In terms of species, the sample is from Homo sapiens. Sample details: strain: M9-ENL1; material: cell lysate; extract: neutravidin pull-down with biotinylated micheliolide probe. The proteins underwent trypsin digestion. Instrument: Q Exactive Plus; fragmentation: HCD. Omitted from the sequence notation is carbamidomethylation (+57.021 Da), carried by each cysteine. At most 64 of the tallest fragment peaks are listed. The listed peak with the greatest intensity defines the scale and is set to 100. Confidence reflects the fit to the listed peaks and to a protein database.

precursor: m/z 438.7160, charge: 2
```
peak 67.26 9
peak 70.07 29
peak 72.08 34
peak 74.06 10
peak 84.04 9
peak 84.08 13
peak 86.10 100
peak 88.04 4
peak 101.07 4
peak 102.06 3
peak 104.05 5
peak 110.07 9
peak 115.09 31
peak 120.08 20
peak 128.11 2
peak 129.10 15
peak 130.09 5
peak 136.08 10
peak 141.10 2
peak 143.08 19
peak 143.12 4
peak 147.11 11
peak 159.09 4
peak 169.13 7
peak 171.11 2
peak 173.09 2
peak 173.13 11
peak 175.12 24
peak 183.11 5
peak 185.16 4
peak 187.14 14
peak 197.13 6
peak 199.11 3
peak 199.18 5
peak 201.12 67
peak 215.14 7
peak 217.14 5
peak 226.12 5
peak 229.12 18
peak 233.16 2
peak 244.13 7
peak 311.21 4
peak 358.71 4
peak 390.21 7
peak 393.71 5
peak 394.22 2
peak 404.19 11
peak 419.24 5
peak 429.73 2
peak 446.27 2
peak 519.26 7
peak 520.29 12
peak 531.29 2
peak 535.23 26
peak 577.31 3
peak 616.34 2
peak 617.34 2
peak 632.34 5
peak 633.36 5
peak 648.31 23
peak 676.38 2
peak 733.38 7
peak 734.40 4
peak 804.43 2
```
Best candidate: DLLMNDR (prob. 0.95)
Modified residues: none | Monoisotopic mass: 875.4171 Da | Explained intensity: 40% | Bonds covered: 4 of 6 | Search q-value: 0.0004 | Precursor neutral mass: 875.417 Da
Interpreted peaks:
y1: 175.12
y3: 404.19
y4: 535.23
y5: 648.31
b2: 229.12
a1: 88.04
a2: 201.12
L/I immonium: 86.10
M immonium: 104.05